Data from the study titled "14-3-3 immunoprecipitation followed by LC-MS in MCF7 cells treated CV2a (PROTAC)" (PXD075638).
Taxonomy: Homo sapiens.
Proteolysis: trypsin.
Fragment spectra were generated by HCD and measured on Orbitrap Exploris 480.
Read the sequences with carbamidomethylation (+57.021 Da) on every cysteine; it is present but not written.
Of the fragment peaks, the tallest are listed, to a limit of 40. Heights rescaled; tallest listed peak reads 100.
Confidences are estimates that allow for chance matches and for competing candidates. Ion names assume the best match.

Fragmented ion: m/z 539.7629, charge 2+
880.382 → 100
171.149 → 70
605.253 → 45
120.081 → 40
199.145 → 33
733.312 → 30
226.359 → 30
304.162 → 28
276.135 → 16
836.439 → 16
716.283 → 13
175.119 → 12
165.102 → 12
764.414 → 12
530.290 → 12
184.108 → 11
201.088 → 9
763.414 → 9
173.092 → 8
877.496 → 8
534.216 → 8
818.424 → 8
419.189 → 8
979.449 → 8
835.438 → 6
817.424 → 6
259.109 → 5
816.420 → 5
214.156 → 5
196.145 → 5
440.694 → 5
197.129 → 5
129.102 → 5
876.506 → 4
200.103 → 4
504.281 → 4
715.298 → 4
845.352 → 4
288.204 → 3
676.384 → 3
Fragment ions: 120.081 (imm. F); 171.149 (a2); 175.119 (y1); 199.145 (b2); 200.103 (internal QA); 276.135 (internal FQ); 304.162 (y2); 419.189 (y3); 440.694 (y7^2); 534.216 (y4); 605.253 (y5); 715.298 (y6-18); 716.283 (y6-17); 733.312 (y6); 880.382 (y7); 979.449 (y8)
Sequence: VVFQADDER [secure]
Formula: C46H71N13O17
Calculated mass: 1077.5091 Da
Intensity explained: 68%
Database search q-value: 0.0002
Protein match: Unconventional myosin-Vb (MYO5B, Q9ULV0)
Position in protein: 249-257
Protein's organism: Homo sapiens
Observed mass: 1077.511 Da
Order taken from the database: none